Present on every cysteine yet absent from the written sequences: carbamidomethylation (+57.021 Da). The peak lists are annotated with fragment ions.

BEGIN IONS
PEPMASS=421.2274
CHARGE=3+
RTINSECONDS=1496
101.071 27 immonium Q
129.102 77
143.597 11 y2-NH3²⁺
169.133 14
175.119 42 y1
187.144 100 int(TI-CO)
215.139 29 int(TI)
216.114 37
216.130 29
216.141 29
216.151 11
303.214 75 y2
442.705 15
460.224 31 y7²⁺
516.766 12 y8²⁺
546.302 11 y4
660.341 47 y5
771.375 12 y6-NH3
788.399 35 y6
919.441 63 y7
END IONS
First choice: KTIMQNQDKR, probability 99%
Modified residues: none | Theoretical neutral mass: 1260.6609 Da | Precursor error: -0.4 ppm | Share of listed intensity explained: 70% | Order taken from the database: K1-T2, Q7-D8

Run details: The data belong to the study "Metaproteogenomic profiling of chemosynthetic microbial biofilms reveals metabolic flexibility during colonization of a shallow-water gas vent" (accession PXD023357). Recorded for this sample: organism: microbial mat metagenome (Epsilon- and Gammaproteobacteria); material: filamentous microbial biofilm; setting: shallow-water marine gas vent, about 3 m depth; extract: total protein, Laemmli buffer and urea, in-gel trypsin digest; method: label-free nanoLC-MS/MS, C18, Q Exactive HF, data-dependent acquisition. Protein cleavage by trypsin.